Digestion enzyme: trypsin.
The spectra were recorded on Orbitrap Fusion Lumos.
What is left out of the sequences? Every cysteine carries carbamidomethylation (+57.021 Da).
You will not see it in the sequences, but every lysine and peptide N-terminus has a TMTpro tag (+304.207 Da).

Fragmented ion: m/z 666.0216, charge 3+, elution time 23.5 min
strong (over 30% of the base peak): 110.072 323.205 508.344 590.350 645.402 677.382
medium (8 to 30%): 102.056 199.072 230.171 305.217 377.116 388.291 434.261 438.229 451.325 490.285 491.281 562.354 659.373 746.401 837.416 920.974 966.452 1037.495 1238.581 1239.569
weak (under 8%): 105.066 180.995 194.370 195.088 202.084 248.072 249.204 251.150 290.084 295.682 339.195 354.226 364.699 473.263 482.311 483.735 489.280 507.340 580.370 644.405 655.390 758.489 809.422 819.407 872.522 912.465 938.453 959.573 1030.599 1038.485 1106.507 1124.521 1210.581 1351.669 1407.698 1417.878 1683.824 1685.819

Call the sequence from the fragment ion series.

With m/z 666.0216 and charge 3+, the precursor has a neutral mass of 1995.043 Da.

Reading the y ions from the C-terminus, with water plus a proton (19.018) as the start:
y1 451.325: +432.307 = K(+304.21)
y2 508.344: +57.019 = G
y3 645.402: +137.058 = H
y4 758.489: +113.087 = L/I
y5 872.522: +114.033 = N
y6 959.573: +87.051 = S
y7 1030.599: +71.026 = A
From the final y ion to the whole peptide (MH+): 965.45 = a gap, left open

b series, N-terminal residue first, counted from a proton (1.007):
b1 434.261: +433.254 = E with the terminal +304.21
b2 491.281: +57.020 = G
b3 590.350: +99.069 = V
b4 677.382: +87.032 = S
b5 837.416: +160.034 = C(+57.02)
b6 966.452: +129.036 = E
b7 1037.495: +71.043 = A
b8 1124.521: +87.026 = S
b9 1238.581: +114.060 = N
b10 1351.669: +113.088 = L/I
Interval from the last b ion to the full peptide (MH+ less H2O): 626.37 = a gap, left open

The peptide in the match is EGVSCEASNIHGK, at 1995.034 Da by calculation. These steps cannot tell L from I.

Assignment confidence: secure
Fragment matches: y1 (451.325), y2 (508.344), y3 (645.402), y3++ (323.205), y4 (758.489), y5 (872.522), y6 (959.573), y7 (1030.599), b1 (434.261), b2 (491.281), b3 (590.350), b4 (677.382), b5 (837.416), b6 (966.452), b7 (1037.495), b8 (1124.521), b9 (1238.581), b10 (1351.669), b2-H2O (473.263), b4-H2O (659.373), b5-H2O (819.407), b8-H2O (1106.507), a3 (562.354), a5 (809.422), a9 (1210.581), internal HG (195.088), internal SN (202.084), internal SC (248.072), internal IH (251.150), internal CE (290.084), internal SCE (377.116), E immonium (102.056), H immonium (110.072), intact tag (305.217)